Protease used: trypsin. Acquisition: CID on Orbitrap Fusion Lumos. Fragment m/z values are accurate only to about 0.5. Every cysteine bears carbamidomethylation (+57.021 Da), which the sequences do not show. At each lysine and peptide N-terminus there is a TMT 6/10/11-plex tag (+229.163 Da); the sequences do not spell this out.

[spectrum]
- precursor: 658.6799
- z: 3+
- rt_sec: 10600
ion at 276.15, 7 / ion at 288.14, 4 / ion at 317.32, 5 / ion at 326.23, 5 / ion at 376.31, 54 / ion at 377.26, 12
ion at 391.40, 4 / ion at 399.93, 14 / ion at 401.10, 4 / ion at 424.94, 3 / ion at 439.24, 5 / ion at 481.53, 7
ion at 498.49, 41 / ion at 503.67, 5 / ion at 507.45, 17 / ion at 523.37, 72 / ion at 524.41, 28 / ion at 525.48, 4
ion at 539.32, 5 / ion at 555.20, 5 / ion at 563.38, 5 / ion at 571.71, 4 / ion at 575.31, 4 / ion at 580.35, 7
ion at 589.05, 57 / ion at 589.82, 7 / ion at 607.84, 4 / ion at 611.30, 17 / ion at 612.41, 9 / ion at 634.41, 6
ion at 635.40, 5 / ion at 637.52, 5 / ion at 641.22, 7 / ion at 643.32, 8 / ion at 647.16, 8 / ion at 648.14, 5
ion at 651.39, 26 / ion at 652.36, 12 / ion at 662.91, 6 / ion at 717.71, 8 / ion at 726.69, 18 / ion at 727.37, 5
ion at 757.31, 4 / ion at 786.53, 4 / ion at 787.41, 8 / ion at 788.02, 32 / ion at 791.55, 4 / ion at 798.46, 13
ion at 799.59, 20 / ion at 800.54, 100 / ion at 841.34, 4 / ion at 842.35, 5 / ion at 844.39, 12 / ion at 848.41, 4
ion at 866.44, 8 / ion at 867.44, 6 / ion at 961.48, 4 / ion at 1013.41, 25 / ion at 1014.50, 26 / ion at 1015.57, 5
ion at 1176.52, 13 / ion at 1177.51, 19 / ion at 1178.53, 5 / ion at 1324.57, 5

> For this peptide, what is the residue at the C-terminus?
Lysine (K)

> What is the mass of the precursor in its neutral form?
1973.018 Da, i.e. (m/z − 1.00728) × 3.

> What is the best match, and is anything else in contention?
AM[Oxidation]YPGTFYFQFK - firm

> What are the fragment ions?
376.31 [y1] | 523.37 [y2] | 651.39 [y3] | 326.23 [y3^2+] | 798.46 [y4] | 399.93 [y4^2+] | 961.48 [y5] | 611.30 [b3] | 866.44 [b6] | 1013.41 [b7] | 507.45 [b7^2+] | 1176.52 [b8] | 589.05 [b8^2+] | 726.69 [b10^2+] | 848.41 [b6-H2O] | 498.49 [b7-H2O^2+] | 377.26 [y1 M+1] | 524.41 [y2 M+1] | 612.41 [b3 M+1] | 652.36 [y3 M+1]